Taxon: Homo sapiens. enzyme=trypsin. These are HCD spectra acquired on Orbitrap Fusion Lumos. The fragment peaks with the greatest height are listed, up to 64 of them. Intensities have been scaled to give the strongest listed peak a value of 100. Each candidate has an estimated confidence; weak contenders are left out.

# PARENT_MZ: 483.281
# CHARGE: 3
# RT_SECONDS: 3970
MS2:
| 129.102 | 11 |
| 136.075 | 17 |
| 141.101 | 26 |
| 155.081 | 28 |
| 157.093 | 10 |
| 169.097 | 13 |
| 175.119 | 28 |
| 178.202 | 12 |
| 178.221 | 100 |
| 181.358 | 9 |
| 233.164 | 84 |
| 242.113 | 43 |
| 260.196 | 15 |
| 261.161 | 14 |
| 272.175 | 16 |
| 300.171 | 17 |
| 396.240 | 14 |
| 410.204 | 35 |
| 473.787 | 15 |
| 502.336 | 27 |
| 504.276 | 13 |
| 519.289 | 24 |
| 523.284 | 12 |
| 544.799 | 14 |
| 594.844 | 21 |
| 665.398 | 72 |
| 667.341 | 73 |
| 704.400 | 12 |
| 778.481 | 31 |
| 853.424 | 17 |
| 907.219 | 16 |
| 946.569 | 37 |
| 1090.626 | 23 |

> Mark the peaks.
{"y(2) +LK": 260.196, "y(3) +K[GG]": 502.336, "y(4) +Y": 665.398, "y(5) +I": 778.481, "y(7) +PA": 946.569, "y(7)^2+": 473.787, "y(9) +GS": 1090.626, "b(2) +LF": 261.161, "y(1)-H2O": 129.102, "a(2)": 233.164, "internal PGS": 242.113, "internal PGSPA": 410.204, "internal IYK[GG]": 519.289, "internal PGSPAI": 523.284, "Imm-Y": 136.075}

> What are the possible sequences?
LFPGSPAIYK[GG]LK
Assignment confidence: 0.99

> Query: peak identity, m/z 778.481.
Peak m/z 778.481 -> y(5): the last 5 residues (IYKLK), charge 1+.

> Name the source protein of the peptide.
RANBP2-like and GRIP domain-containing protein 1 (RGPD1, P0DJD0), residues 115 to 126; number of other genes with the same peptide: 6.

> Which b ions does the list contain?
b2.

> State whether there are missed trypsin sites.
There are none.